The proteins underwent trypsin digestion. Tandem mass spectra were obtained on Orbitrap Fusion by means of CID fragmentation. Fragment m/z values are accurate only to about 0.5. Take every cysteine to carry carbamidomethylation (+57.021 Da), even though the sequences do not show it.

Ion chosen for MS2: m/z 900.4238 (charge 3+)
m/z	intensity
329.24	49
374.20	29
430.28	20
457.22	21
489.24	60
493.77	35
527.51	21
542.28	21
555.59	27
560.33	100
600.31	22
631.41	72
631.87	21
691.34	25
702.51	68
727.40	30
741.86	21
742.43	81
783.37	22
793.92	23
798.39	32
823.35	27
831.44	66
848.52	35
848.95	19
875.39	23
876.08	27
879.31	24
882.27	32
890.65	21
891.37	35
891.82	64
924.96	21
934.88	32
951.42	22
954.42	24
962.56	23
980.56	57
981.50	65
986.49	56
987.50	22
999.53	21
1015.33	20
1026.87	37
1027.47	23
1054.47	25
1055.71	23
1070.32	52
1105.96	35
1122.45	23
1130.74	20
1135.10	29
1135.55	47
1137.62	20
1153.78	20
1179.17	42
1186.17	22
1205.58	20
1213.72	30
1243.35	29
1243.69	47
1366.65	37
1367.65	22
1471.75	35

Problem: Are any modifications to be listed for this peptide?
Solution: No.

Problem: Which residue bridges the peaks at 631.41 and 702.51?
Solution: For a gap of 71.10, the match is alanine (A), with residue mass 71.04.

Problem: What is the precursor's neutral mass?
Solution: 2698.250 Da, obtained as 3 × (m/z − 1.00728).

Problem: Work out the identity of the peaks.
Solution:
y(3) 374.20
y(4) 489.24
y(5)-H2O 542.28
y(5) 560.33
y(6) 631.41
y(7) 702.51
b(8) 727.40
b(15)²⁺ 741.86
b(9) 798.39
y(16)²⁺ 823.35
y(8) 831.44
b(19)²⁺ 934.88
y(18)²⁺ 951.42
y(9) 962.56
b(20)²⁺ 999.53
b(11) 1054.47
b(22)²⁺ 1070.32
b(23)²⁺ 1105.96
y(22)²⁺ 1122.45
b(14) 1366.65
b(14) M+1 1367.65

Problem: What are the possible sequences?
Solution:
* EAIAAAEAAQQAQLDAANMEAAADQAR, probability 0.99